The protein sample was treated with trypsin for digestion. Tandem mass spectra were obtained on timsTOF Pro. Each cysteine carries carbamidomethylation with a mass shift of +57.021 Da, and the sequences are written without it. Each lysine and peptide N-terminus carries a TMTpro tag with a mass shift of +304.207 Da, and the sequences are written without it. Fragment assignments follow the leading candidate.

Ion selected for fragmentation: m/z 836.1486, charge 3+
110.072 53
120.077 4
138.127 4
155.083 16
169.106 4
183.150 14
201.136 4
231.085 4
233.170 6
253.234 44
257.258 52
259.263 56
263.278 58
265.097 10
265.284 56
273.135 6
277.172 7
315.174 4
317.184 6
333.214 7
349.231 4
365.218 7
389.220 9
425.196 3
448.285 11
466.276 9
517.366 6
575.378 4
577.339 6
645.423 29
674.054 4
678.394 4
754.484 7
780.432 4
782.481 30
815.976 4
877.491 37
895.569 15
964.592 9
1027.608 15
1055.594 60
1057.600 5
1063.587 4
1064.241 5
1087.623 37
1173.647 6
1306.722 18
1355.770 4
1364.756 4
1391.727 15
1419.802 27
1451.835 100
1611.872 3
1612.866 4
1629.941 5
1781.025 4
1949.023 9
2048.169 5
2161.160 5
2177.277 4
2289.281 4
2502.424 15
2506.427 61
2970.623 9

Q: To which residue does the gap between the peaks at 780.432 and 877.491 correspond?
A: The difference is 97.059, which corresponds to proline (P), residue mass 97.053.

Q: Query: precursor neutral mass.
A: M = (m/z − 1.00728) × 3 = 2505.424 Da.

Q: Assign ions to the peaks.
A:
* 466.276 = y4
* 780.432 = y8
* 877.491 = y9 +P
* 1087.623 = y11 +PI
* 1451.835 = y15
* 1611.872 = y16 +C
* 517.366 = b2 +LV
* 645.423 = b3 +Q
* 782.481 = b4 +H
* 895.569 = b5 +L
* 448.285 = b5 2+
* 1055.594 = b6 +C
* 1306.722 = b9 +PPG
* 1419.802 = b10 +L
* 1629.941 = b12 +PI
* 754.484 = a4
* 1027.608 = a6
* 2506.427 = p
* 365.218 = internal PPGL
* 110.072 = immonium H
* 1612.866 = y16 isotope

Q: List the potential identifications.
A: LVQHLCPPGLPIPGSGLPPPR
Chance of being right: 99%

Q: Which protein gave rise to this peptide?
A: Multifunctional protein CAD (Cad, A0A9J7GDP4), residues 374 to 394 (not unique: other genes encoding it, 1).